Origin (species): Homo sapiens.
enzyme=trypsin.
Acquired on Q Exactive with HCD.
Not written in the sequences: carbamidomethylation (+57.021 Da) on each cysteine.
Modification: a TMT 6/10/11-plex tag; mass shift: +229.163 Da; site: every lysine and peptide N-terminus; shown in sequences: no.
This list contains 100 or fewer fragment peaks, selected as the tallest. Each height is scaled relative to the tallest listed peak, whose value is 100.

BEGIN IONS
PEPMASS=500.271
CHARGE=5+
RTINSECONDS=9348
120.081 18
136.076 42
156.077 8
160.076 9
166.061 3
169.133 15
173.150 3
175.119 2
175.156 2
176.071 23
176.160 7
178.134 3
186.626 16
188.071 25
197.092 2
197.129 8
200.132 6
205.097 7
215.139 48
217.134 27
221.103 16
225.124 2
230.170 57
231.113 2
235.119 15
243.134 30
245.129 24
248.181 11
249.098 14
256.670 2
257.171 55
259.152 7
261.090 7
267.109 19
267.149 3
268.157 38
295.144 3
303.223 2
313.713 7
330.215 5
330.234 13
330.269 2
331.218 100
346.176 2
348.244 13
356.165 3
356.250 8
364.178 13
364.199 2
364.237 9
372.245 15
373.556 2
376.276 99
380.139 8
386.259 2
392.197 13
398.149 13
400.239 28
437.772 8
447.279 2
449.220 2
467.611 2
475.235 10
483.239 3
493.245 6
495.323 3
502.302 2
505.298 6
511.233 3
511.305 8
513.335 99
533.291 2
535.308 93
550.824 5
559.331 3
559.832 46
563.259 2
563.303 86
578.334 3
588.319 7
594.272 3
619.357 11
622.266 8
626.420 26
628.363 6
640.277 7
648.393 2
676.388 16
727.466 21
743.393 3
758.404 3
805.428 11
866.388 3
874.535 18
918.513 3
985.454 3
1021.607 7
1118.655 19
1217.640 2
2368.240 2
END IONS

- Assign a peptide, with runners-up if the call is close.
  M(ox)SYLELMEHPFFTLHK (good, 85%) / MSYLELM(ox)EHPFFTLHK (speculative, 5%)
Localization is not certain.

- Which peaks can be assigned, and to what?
  120.081 immonium F; 136.076 immonium Y; 230.170 intact tag; 257.171 y2++; 313.713 y3++; 364.237 y4++; 373.556 y7+++; 376.276 y1+; 380.139 MEH-H2O internal; 392.197 PFF internal; 398.149 MEH internal; 400.239 b2-CH4SO+; 437.772 y5++; 493.245 PFFT internal; 495.323 y2-H2O+; 502.302 y6-H2O++; 511.233 LMEH internal; 511.305 y6++; 513.335 y2+; 550.824 y7-H2O++; 559.832 y7++; 563.303 b3-CH4SO+; 619.357 y8-H2O++; 626.420 y3+; 628.363 y8++; 676.388 b4-CH4SO+; 727.466 y4+; 743.393 PFFTLH internal; 758.404 y10++; 805.428 b5-CH4SO+; 874.535 y5+; 918.513 b6-CH4SO+; 1021.607 y6+; 1118.655 y7+

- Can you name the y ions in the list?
  y1, y2, y3, y4, y5, y6, y7, y8 and y10.

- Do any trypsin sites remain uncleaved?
  No missed cleavages.

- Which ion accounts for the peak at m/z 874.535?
  The peak at m/z 874.535 belongs to y5+, i.e. the last 5 residues (FTLHK), charge 1+.